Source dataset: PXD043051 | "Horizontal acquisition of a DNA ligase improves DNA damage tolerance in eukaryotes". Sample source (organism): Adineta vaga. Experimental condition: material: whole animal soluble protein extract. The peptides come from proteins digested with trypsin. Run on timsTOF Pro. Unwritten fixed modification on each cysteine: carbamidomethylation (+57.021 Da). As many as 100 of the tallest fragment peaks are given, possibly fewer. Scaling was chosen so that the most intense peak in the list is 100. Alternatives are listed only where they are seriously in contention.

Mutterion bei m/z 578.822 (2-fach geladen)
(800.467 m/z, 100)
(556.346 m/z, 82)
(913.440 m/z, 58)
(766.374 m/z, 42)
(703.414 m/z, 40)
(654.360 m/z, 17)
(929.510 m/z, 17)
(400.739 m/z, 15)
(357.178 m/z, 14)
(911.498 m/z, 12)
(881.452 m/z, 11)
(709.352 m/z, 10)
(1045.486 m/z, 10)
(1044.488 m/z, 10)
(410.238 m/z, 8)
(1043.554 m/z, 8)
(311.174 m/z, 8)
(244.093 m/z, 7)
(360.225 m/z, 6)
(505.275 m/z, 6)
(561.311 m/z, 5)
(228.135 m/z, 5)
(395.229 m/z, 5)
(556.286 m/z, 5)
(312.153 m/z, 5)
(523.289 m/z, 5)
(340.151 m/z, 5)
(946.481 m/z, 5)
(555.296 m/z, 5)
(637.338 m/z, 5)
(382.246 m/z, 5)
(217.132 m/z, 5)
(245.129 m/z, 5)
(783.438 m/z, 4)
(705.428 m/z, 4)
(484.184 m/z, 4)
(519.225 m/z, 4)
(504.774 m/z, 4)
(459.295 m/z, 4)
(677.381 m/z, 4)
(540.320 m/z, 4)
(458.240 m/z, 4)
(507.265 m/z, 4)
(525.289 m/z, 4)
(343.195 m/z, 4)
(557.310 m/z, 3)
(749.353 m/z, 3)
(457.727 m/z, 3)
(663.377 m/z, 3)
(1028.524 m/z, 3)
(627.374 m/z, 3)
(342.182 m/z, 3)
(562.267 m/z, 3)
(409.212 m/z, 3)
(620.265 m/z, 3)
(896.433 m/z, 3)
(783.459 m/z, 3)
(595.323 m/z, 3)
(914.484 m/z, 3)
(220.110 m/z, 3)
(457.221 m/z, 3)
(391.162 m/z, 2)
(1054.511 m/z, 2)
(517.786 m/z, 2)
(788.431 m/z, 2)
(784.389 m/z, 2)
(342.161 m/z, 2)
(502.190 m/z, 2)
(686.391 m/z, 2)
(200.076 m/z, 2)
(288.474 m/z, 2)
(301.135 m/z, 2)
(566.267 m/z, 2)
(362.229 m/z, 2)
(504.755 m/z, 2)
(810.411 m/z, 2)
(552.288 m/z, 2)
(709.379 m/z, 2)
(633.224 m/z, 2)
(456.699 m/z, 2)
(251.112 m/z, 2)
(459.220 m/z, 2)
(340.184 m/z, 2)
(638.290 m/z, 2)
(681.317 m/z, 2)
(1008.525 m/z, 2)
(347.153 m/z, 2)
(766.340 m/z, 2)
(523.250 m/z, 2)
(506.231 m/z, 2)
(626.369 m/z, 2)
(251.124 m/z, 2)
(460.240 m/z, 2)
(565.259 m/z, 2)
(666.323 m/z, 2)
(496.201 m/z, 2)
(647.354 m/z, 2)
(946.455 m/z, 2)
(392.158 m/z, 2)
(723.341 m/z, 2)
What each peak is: y3 at 360.225, y4 at 459.295, y5 at 556.346, y6 at 703.414, y7 at 800.467, y7 2+ at 400.739, y8 at 929.510, y9 at 1043.554, b2 at 228.135, b3 at 357.178, y3-NH3 at 343.195, y6-NH3 at 686.391, y7-NH3 at 783.438, y8-H2O at 911.498, b3-NH3 at 340.151, int(NE) at 244.093, int(PF) at 245.129, int(PVN) at 311.174, int(PFP) at 342.182, int(PVNV) at 410.238, int(FPVN) at 458.240, int(PFPVN) at 555.296, int(PFPVNV) at 654.360
Likeliest peptide: LNEPFPVNVK (0.99)
Bonds covered: 7 of 9 | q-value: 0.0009 | Neutral mass: 1155.629 Da | Order not fixed by the main ion series: N8-K10